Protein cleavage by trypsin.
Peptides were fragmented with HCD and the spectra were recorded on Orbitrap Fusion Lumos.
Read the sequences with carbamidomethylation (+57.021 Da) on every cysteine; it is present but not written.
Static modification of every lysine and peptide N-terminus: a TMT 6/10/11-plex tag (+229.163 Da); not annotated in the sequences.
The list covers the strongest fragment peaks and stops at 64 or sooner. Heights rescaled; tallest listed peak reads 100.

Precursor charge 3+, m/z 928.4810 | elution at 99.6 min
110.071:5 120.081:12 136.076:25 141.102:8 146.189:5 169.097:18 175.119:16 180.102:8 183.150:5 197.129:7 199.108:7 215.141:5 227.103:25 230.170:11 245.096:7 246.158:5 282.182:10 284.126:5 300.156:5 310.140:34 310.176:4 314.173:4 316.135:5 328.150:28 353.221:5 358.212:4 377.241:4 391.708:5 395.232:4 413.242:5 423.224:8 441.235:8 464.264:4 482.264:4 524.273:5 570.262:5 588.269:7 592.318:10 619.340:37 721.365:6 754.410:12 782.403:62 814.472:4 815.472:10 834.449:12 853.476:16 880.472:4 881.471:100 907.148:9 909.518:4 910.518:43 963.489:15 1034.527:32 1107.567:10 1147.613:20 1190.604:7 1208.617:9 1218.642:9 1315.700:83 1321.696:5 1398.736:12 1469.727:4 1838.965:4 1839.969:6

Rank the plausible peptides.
{"FGGQYVPETLM[Oxidation]PALAELEQAFAR": "almost certain, 99%"}

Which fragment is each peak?
b_6: 881.471
y_12: 1315.700
b_5: 782.403
b_4: 619.340
internal PET-H2O: 310.140
y_9: 1034.527
internal PET: 328.150
Y immonium: 136.076
internal PE: 227.103
y_10: 1147.613
internal PA: 169.097
y_1: 175.119
a_6: 853.476
y_8: 963.489
a_5: 754.410
y_13-CH4SO: 1398.736
F immonium: 120.081
y_7: 834.449
tag ion: 230.170
b_8: 1107.567
y_5: 592.318
internal PAL: 282.182
b_9: 1208.617
p-CH4SO^3: 907.148
y_11: 1218.642
internal PA-CO: 141.102
internal PETL: 441.235
b_9-H2O: 1190.604
internal PETLM[Oxidation]: 588.269
internal VP: 197.129
internal M[Oxidation]P: 245.096
internal PE-CO: 199.108
y_17-CH4SO M+1: 1839.969
y_6: 721.365
b_10: 1321.696
internal M[Oxidation]PA: 316.135
internal PALA: 353.221
y_2: 246.158
internal TL: 215.141
internal LAE: 314.173
y_4: 464.264
y_17-CH4SO: 1838.965
internal PALAE: 482.264
b_1: 377.241

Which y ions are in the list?
y1, y2, y4, y5, y6, y7, y8, y9, y10, y11 and y12.

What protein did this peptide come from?
Tryptophan synthase beta chain (trpB, Q31L96), residues 34 to 56.

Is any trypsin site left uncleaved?
No site was missed.